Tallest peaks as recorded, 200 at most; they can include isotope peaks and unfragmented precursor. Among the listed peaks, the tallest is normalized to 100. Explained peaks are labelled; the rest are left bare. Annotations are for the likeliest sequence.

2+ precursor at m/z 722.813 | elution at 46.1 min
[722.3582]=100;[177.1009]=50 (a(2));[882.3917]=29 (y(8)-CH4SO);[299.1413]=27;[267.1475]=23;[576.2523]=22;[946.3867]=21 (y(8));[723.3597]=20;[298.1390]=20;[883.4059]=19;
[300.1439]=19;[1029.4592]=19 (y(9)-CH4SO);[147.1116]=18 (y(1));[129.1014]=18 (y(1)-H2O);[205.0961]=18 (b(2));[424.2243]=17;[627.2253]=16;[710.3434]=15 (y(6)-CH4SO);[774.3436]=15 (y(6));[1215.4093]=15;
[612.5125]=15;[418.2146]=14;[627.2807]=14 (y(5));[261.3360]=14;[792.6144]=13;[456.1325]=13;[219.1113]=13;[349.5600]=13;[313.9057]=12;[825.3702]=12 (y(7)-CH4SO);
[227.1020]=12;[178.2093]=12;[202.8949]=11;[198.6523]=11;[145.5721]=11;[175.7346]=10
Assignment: GFFFGDFDAM(+15.99)FK
Confidence: very likely
Modified residues: oxidation on M10
Explained intensity: 33%
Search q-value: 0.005
Precursor neutral mass: 1443.611 Da

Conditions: Sample organism: Flavobacterium johnsoniae UW101. Recorded for this sample: strain: UW101; material: soluble fraction; extract: SDS-PAGE gel bands, trypsin digest. Digestion protease: trypsin. Mass spectrometer: Orbitrap Fusion Lumos.